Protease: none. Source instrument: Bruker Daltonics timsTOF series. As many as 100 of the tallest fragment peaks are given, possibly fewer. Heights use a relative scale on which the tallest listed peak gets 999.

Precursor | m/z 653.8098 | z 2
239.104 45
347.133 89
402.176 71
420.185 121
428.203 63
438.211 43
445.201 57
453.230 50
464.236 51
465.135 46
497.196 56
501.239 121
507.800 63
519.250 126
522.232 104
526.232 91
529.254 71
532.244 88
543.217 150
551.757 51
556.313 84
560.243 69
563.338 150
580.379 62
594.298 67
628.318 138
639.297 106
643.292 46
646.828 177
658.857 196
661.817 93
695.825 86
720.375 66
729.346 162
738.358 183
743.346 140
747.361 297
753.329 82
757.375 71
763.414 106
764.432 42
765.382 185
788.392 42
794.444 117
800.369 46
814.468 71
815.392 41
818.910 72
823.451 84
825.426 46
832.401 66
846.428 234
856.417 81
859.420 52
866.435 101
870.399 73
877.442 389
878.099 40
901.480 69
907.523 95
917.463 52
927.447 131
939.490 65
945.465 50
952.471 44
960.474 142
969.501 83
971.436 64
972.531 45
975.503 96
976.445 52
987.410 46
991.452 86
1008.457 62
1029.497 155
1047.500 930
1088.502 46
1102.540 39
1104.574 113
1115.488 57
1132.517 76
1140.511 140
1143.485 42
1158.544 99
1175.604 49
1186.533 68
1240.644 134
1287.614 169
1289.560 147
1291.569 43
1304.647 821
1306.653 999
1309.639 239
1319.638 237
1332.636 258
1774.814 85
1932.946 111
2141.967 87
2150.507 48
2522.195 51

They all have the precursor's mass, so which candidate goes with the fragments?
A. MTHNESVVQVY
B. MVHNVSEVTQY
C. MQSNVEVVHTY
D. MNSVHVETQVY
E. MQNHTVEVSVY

Option C. Per candidate, the matched b and y ions number 2 for A, 3 for B, 8 for C, 4 for D and 2 for E.

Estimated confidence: 0.99
Ions assigned: 347.133 is b3 | 402.176 is y3-18 | 420.185 is y3 | 501.239 is y4-18 | 519.250 is y4 | 532.244 is a5 | 543.217 is b5-17 | 560.243 is b5 | 729.346 is y6-18 | 747.361 is y6 | 846.428 is y7 | 870.399 is b8-17 | 960.474 is y8 | 1029.497 is y9-18 | 1047.500 is y9 | 1158.544 is y10-17